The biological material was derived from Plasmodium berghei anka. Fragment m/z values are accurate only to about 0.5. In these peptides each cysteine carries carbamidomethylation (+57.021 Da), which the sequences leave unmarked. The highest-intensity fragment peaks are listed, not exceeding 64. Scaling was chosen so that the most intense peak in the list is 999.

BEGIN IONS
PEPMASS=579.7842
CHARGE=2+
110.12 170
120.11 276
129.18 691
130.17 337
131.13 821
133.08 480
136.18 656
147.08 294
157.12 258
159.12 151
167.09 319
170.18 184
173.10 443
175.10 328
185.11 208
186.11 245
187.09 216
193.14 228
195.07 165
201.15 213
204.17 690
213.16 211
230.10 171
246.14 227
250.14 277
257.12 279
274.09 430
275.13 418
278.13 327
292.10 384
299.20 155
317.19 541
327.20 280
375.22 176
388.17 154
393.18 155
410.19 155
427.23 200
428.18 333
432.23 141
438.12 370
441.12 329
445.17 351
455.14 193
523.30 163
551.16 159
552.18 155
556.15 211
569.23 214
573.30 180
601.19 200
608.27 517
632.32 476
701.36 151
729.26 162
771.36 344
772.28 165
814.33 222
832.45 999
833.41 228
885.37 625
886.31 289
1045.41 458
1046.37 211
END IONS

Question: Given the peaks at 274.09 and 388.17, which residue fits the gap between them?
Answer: They sit 114.08 apart, and that matches asparagine (N) (residue mass 114.04).

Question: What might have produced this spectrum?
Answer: ICNYYQIGK
P(correct): 0.99

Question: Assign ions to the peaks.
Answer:
147.08  y1
204.17  y2
317.19  y3
445.17  y4
608.27  y5
771.36  y6
885.37  y7
1045.41  y8
523.30  y8++
274.09  b2
388.17  b3
551.16  b4
186.11  y2-H2O
299.20  y3-H2O
246.14  a2
814.33  a6
136.18  immonium Y
772.28  y6 13C
886.31  y7 13C
1046.37  y8 13C

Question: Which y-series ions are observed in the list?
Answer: y1, y2, y3, y4, y5, y6, y7 and y8.

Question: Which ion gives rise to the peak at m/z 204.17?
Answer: The ion y2 accounts for m/z 204.17: the last 2 residues (GK), charge 1+.

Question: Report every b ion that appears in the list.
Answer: b2, b3 and b4.